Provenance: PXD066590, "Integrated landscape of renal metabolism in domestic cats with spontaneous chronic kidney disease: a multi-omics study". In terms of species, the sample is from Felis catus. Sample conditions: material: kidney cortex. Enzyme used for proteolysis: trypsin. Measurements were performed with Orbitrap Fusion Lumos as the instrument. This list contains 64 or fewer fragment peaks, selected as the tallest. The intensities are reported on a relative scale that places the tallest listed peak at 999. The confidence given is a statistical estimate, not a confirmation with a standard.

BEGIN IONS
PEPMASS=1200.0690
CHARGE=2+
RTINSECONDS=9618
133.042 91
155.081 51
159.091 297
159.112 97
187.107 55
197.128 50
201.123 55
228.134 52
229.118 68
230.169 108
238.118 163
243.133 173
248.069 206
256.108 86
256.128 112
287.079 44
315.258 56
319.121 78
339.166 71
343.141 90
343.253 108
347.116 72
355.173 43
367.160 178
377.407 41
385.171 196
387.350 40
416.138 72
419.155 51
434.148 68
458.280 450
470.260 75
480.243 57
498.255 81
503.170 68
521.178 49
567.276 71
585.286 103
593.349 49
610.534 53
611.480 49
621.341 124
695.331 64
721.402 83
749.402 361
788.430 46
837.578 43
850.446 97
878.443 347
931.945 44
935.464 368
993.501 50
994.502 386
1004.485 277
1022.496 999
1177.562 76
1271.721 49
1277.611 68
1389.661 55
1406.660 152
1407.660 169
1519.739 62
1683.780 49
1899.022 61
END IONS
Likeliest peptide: [+229.1629]-LDYQEGSPGTEISC[+57.0215]WSVEL (prob. 99%)
Mods: a TMT 6/10/11-plex tag on the N-terminus and carbamidomethylation on C14
Monoisotopic mass: 2398.1201 Da
Precursor error: +1.4 ppm
Bond coverage: 10 of 18
Protein: Inter-alpha-trypsin inhibitor heavy chain 4 (ITIH4, A0ABI7XZM6)
Protein positions: 970-988
Species: Felis catus
Residues whose order the peaks leave open: P8-T10, S13-L19
Annotation:
- C(cam) immonium, 133.042
- int(PG), 155.081
- W immonium, 159.091
- int(SV-CO), 159.112
- int(SV), 187.107
- int(IS), 201.123
- int(VE), 229.118
- cleaved tag, 230.169
- int(PGT-H2O), 238.118
- y2-H2O, 243.133
- int(SC[+57.0215]), 248.069
- int(PGT), 256.128
- a1, 315.258
- int(C[+57.0215]W-CO), 319.121
- b1, 343.253
- int(C[+57.0215]W), 347.116
- int(PGTE), 385.171
- int(SC[+57.0215]W-H2O), 416.138
- int(SC[+57.0215]W), 434.148
- b2, 458.280
- int(PGTEI), 498.255
- int(SC[+57.0215]WS), 521.178
- int(PGTEIS), 585.286
- a3, 593.349
- b3, 621.341
- a4, 721.402
- b4, 749.402
- a5, 850.446
- b5, 878.443
- b6, 935.464
- a7, 994.502
- b7-H2O, 1004.485
- b7, 1022.496
- b10, 1277.611
- b11, 1406.660
- b11 M+1, 1407.660
- b12, 1519.739